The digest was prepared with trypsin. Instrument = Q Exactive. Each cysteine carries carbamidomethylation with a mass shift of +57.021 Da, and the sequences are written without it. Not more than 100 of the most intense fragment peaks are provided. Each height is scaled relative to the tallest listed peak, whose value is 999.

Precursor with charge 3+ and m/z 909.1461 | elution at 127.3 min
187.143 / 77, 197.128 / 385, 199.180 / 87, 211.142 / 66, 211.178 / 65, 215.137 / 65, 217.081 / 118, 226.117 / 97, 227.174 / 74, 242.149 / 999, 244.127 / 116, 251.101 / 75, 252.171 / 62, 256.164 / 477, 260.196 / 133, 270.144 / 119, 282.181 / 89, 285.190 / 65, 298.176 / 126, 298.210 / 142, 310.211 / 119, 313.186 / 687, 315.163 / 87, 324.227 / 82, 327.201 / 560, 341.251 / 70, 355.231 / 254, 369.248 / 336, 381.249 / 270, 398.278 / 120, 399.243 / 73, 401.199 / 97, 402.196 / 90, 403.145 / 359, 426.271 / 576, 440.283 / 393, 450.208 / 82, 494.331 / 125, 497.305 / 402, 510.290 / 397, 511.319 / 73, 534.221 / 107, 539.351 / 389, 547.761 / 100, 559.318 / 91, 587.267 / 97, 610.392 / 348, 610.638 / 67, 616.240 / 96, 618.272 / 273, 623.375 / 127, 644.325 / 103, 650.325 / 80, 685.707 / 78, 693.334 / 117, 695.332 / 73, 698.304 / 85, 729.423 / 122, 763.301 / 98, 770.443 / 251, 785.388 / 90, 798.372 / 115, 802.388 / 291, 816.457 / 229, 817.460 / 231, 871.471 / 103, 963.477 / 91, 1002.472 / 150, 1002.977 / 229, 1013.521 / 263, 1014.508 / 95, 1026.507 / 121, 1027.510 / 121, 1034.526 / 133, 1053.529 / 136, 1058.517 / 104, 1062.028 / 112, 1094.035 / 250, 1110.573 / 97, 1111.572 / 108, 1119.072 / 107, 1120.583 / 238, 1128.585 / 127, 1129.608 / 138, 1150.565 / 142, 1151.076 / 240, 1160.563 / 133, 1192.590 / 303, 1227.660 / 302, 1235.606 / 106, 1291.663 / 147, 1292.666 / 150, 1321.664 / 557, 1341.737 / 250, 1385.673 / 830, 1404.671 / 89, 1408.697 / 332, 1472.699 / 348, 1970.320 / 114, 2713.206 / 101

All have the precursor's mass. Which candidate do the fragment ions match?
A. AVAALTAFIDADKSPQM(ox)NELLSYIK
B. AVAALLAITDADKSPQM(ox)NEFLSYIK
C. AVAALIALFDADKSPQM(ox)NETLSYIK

The answer is B.

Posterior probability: 99%
Annotated peaks: 260.196 (y2+ +IK); 510.290 (y4+ +SY); 623.375 (y5+ +L); 770.443 (y6+ +F); 1013.521 (y8+ +NE); 1160.563 (y9+ +M(ox)); 1385.673 (y11+ +PQ); 693.334 (y11++); 1472.699 (y12+ +S); 1058.517 (y18++); 1094.035 (y19++ +A); 1150.565 (y20++ +L); 242.149 (b3+ +AVA); 313.186 (b4+ +A); 426.271 (b5+ +L); 539.351 (b6+ +L); 610.392 (b7+ +A); 1408.697 (y12-CH4SO+); 1062.028 (y19-CH4SO++); 285.190 (a4+); 398.278 (a5+); 256.164 (int. AAL); 298.210 (int. ALL); 315.163 (int. ADK); 355.231 (int. VAAL); 369.248 (int. AALL); 401.199 (int. AITD); 402.196 (int. ADKS); 403.145 (int. TDAD); 616.240 (int. PQM(ox)NE); 763.301 (int. PQM(ox)NEF); 1151.076 (y20++ isotope)